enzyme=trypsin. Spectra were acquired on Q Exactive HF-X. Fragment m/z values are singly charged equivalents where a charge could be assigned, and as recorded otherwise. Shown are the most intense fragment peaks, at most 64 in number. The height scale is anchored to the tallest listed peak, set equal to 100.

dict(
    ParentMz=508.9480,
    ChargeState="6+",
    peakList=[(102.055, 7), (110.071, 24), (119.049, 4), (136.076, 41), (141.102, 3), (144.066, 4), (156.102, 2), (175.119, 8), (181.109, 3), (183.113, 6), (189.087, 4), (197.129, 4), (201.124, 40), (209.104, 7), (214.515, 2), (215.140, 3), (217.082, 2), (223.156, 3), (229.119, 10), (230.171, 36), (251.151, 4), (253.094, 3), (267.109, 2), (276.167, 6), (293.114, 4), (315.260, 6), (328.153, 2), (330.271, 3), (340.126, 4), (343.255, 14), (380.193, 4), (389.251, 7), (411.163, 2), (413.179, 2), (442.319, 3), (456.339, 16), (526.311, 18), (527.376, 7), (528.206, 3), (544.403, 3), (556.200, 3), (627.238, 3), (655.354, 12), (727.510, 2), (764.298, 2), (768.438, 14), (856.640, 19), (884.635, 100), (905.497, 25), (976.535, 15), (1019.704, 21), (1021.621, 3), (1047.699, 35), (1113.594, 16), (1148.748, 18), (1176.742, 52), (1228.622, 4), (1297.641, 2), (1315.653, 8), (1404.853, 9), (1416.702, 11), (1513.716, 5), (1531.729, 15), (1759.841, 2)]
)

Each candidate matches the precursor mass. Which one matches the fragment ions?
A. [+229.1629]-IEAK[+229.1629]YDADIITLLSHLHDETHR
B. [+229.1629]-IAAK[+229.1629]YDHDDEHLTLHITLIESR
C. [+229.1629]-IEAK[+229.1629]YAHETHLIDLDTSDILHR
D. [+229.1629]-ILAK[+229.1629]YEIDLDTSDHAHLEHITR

Candidate D. How many b and y ions match? 2 for A, 2 for B, 2 for C and 21 for D.

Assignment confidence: 99%
Peak annotations:
  884.635 b4
  1176.742 b6
  136.076 immonium Y
  201.124 int ID-CO
  230.171 intact tag
  1047.699 b5
  905.497 y7
  110.071 immonium H
  1019.704 a5
  856.640 a4
  1148.748 a6
  526.311 y4
  1113.594 y9
  456.339 b2
  1531.729 y13
  976.535 y8
  768.438 y6
  343.255 b1
  655.354 y5
  1416.702 y12
  229.119 int ID
  1404.853 b8
  1315.653 y11
  175.119 y1
  102.055 immonium E
  209.104 int HA
  527.376 b3
  389.251 y3
  315.260 a1
  276.167 y2
  1513.716 y13-H2O
  189.087 int TS
  197.129 int IT-H2O
  251.151 int HL
  1228.622 y10
  340.126 int SDH
  380.193 int HLE
  293.114 int YE
  253.094 int DH
  223.156 int HL-CO
  215.140 int IT
  181.109 int HA-CO
  217.082 int DT
  1759.841 y15
  267.109 int EH
  1297.641 y11-H2O
  411.163 int SDHA